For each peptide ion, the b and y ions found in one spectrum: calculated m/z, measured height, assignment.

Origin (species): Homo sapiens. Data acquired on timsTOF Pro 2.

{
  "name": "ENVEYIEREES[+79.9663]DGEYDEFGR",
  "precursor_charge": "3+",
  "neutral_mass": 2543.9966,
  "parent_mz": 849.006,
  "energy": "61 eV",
  "mzs": [232.14, 244.09, 343.16, 379.21, 393.67, 472.20, 486.71, 508.25, 623.28, 635.27, 646.29, 692.24, 729.79, 748.35, 786.34, 834.81, 899.33, 915.38, 955.88, 972.41, 1033.49, 1037.41, 1087.43, 1101.93, 1151.46, 1157.44, 1162.54, 1208.48, 1254.43, 1291.58, 1458.58, 1759.67],
  "intensities": [24, 84, 42, 40, 22, 28, 11, 100, 85, 17, 7, 26, 13, 12, 48, 31, 35, 32, 23, 24, 20, 42, 18, 60, 28, 22, 34, 20, 9, 9, 13, 11],
  "label": ["y2", "b2", "b3", "y3", "y6^2", "b4", "y8^2", "y4", "y5", "b5", "b10^2", "y11^2", "b11^2", "b6", "y6", "y13^2", "y14^2", "y7", "y15^2", "y8", "b8", "y16^2", "y9", "y17^2", "y18^2", "b18^2", "b9", "y19^2", "y10", "b10", "b11", "b14"]
}

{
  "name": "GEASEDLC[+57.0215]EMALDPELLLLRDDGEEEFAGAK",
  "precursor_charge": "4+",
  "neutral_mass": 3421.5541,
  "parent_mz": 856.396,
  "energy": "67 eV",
  "mzs": [275.17, 346.21, 493.28, 589.21, 622.32, 702.29, 718.84, 751.36, 775.38, 831.92, 862.32, 888.46, 952.98, 991.37, 1001.51, 1059.02, 1115.57, 1122.41, 1151.08, 1167.48],
  "intensities": [29, 79, 21, 37, 41, 8, 76, 49, 100, 48, 40, 75, 57, 70, 70, 38, 47, 26, 92, 65],
  "label": ["y3", "y4", "y5", "b6", "y6", "b7", "y13^2", "y7", "y14^2", "y15^2", "b8", "y16^2", "y17^2", "b9", "y18^2", "y19^2", "y20^2", "b10", "y21^2", "y11"]
}

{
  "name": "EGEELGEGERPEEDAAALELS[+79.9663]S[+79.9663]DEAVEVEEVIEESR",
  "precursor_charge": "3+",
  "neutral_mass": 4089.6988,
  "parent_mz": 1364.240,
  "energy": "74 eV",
  "mzs": [262.15, 316.11, 391.19, 445.16, 520.24, 558.24, 615.26, 633.32, 656.79, 732.39, 744.30, 778.82, 801.33, 814.34, 849.86, 861.43, 885.38, 930.37, 990.47, 1062.98, 1086.47, 1089.54, 1104.95, 1161.49, 1218.58, 1312.57, 1317.65, 1352.02, 1387.53, 1388.69, 1390.08, 1437.07, 1454.60, 1501.59, 1517.73, 1627.67, 1632.76, 1729.70, 1769.75, 1786.24, 1882.83, 1888.30],
  "intensities": [26, 21, 51, 29, 49, 71, 32, 79, 43, 39, 47, 65, 15, 43, 45, 43, 13, 39, 100, 45, 16, 27, 40, 41, 23, 6, 29, 33, 14, 26, 45, 35, 19, 50, 30, 11, 41, 19, 9, 24, 15, 27],
  "label": ["y2", "b3", "y3", "b4", "y4", "b5", "b6", "y5", "b12^2", "y6", "b7", "b14^2", "b8", "b15^2", "b16^2", "y7", "b17^2", "b9", "y8", "b20^2", "b10", "y9", "y18^2", "y19^2", "y10", "b12", "y11", "b24^2", "b25^2", "y12", "y24^2", "b26^2", "y25^2", "b27^2", "y13", "b15", "y14", "b31^2", "b17", "b32^2", "b18", "y33^2"]
}

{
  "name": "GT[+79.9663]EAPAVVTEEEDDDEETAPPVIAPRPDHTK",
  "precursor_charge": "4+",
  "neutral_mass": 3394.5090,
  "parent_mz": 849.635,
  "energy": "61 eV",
  "mzs": [385.22, 425.73, 461.25, 517.79, 567.32, 597.30, 615.85, 664.38, 699.90, 750.42, 814.94, 850.45, 879.46, 921.49, 936.98, 1034.57, 1035.44, 1052.00, 1133.64, 1164.48, 1230.70, 1327.75, 1479.20, 1523.58, 1638.61],
  "intensities": [12, 17, 13, 19, 14, 18, 13, 100, 36, 30, 22, 15, 15, 15, 11, 2, 12, 14, 3, 14, 12, 12, 11, 11, 3],
  "label": ["y3", "y7^2", "y8^2", "y9^2", "y10^2", "y5", "y11^2", "y12^2", "y13^2", "y14^2", "y15^2", "y7", "y16^2", "y8", "y17^2", "y9", "b10", "y19^2", "y10", "b11", "y11", "y12", "y27^2", "b14", "b15"]
}

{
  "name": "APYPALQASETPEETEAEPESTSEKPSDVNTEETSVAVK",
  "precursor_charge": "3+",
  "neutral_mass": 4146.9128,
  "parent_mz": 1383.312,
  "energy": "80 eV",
  "mzs": [317.22, 332.16, 416.29, 429.21, 613.33, 733.41, 802.41, 812.43, 862.45, 899.46, 1028.50, 1129.55, 1332.62, 1475.72, 1603.82, 1668.75],
  "intensities": [10, 86, 63, 46, 59, 89, 70, 13, 79, 100, 32, 26, 83, 49, 36, 10],
  "label": ["y3", "b3", "y4", "b4", "b6", "y7", "y15^2", "b8", "y8", "b9", "b10", "b11", "y25^2", "y14", "y15", "y31^2"]
}

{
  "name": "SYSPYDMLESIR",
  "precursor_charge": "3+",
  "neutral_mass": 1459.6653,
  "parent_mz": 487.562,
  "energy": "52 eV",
  "mzs": [251.10, 504.28, 617.36, 748.40, 1026.49],
  "intensities": [59, 61, 42, 27, 100],
  "label": ["b2", "y4", "y5", "y6", "y8"]
}

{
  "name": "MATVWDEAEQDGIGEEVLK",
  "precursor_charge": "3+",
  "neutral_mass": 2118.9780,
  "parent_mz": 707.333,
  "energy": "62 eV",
  "mzs": [203.08, 304.13, 359.27, 403.20, 480.26, 488.31, 589.28, 617.35, 674.37, 787.46, 833.35, 844.48, 904.39, 959.50, 1087.56],
  "intensities": [53, 35, 36, 37, 15, 63, 17, 38, 100, 34, 71, 39, 37, 72, 7],
  "label": ["b2", "b3", "y3", "b4", "y9^2", "y4", "b5", "y5", "y6", "y7", "b7", "y8", "b8", "y9", "y10"]
}

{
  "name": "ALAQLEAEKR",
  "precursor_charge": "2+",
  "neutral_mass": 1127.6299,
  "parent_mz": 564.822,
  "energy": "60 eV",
  "mzs": [175.12, 185.13, 303.21, 432.26, 503.29, 632.34, 745.42, 873.48, 944.52],
  "intensities": [47, 49, 95, 37, 75, 84, 100, 59, 28],
  "label": ["y1", "b2", "y2", "y3", "y4", "y5", "y6", "y7", "y8"]
}

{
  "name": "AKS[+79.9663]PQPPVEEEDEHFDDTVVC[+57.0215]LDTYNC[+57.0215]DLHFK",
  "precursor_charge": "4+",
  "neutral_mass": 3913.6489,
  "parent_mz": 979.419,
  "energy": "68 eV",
  "mzs": [200.14, 294.18, 345.15, 367.14, 431.24, 544.32, 548.75, 592.25, 599.27, 659.35, 689.30, 713.33, 793.34, 819.38, 827.34, 900.88, 933.42, 958.39, 1014.47, 1015.90, 1057.96, 1066.43, 1096.49, 1115.96, 1165.50, 1197.54, 1200.03, 1245.51, 1312.56, 1359.57, 1386.58, 1425.65, 1451.10, 1585.68],
  "intensities": [49, 8, 47, 46, 47, 45, 37, 45, 74, 47, 44, 51, 67, 42, 59, 45, 41, 58, 8, 50, 54, 100, 27, 52, 34, 8, 35, 29, 44, 72, 18, 17, 35, 17],
  "label": ["b2", "y2", "b6^2", "b3", "y3", "y4", "y8^2", "b5", "y9^2", "y5", "b6", "y11^2", "y12^2", "y6", "b14^2", "b15^2", "y7", "b16^2", "b9", "b17^2", "y17^2", "b18^2", "y8", "b19^2", "b20^2", "y9", "y19^2", "b21^2", "y10", "b23^2", "y22^2", "y11", "y23^2", "y12"]
}

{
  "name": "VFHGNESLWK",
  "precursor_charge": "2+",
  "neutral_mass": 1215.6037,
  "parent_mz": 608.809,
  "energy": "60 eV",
  "mzs": [247.14, 333.19, 384.20, 441.22, 446.28, 533.31, 555.27, 662.35, 684.31, 771.34, 776.39, 833.42, 884.43, 970.47, 1070.51, 1117.54],
  "intensities": [12, 79, 100, 21, 19, 42, 28, 18, 61, 49, 16, 78, 11, 52, 5, 2],
  "label": ["b2", "y2", "b3", "b4", "y3", "y4", "b5", "y5", "b6", "b7", "y6", "y7", "b8", "y8", "b9", "y9"]
}